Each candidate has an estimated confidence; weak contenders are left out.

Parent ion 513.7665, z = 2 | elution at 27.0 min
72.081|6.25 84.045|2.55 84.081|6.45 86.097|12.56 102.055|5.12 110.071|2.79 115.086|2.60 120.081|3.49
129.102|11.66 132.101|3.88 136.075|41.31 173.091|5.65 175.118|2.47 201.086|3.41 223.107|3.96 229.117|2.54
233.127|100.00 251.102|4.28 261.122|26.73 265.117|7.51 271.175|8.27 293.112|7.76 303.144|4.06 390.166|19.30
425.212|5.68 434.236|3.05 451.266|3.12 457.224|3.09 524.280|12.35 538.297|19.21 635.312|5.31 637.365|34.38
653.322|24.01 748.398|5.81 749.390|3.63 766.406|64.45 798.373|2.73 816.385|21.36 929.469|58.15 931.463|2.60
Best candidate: PYEVSYRI - 99%
PTMs: none; Bond coverage: 6 of 7; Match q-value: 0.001; Residues whose order the peaks leave open: Y6-R7
Peaks accounted for: y1 at 132.10; y3 at 451.27; y4 at 538.30; y5 at 637.37; y6 at 766.41; y7 at 929.47; b2 at 261.12; b3 at 390.17; y2-17 at 271.18; y3-17 at 434.24; y6-18 at 748.40; a2 at 233.13; int(SY-28) at 223.11; int(EV) at 229.12; int(SY) at 251.10; int(YE-28) at 265.12; int(YE) at 293.11; immonium V at 72.08; immonium E-18 at 84.05; immonium L/I at 86.10; immonium E at 102.06; immonium Y at 136.08

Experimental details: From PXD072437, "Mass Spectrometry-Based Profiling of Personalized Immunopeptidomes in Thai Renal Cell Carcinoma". The sample was obtained from Homo sapiens. Sample conditions: material: kidney tumour tissue; clinical group: renal cell carcinoma; extract: HLA class I immunopeptides (W6/32 immunoprecipitation); fraction: 3. No protease was added before measurement. What were the spectra measured on? Q Exactive HF.